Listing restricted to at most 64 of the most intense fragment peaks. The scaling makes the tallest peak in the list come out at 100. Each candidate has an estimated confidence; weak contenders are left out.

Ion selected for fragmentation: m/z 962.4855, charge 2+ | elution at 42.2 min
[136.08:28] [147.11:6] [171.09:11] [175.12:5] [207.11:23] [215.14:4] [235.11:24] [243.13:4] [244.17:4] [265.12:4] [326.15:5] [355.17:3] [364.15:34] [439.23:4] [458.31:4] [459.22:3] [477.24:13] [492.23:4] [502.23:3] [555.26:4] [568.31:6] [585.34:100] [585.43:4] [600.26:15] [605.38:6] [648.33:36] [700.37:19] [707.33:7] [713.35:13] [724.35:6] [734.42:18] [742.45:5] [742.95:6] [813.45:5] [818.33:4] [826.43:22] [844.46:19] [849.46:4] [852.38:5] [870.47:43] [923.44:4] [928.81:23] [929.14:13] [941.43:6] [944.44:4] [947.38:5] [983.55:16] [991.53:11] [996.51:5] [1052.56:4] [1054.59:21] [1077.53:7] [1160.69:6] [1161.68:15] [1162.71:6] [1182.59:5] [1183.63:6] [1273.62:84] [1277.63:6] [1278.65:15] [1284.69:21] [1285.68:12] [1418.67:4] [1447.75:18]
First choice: AYELYTEALGIDPNNIK, 99%
Modifications: none
Formula: C87H134N20O29
Error: -3.2 ppm
Intensity explained: 50%
Bonds covered: 12 of 16
Neutral mass: 1922.956 Da
Annotation: 585.34 y5 | 870.47 y8 | 364.15 b3 | 136.08 imm Y | 235.11 b2 | 207.11 a2 | 1054.59 y10 | 1284.69 y12 | 700.37 y6 | 1447.75 y13 | 983.55 y9 | 477.24 b4 | 568.31 y5-NH3 | 147.11 y1 | 1183.63 y11 | 941.43 b8 | 326.15 int. PNN | 852.38 b7-H2O | 813.45 y7 | 1418.67 b13-H2O | 265.12 int. YT | 243.13 int. EL | 215.14 int. EL-CO | 439.23 int. PNNI | 459.22 b4-H2O

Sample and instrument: The sample originates from Homo sapiens. Experimental condition: run type: fraction series; strain: MHCC97H; material: cells; health: hepatocellular carcinoma; method: Q Exactive, data-dependent LC-MS/MS; fraction: fraction 7. Which fragmentation method? HCD.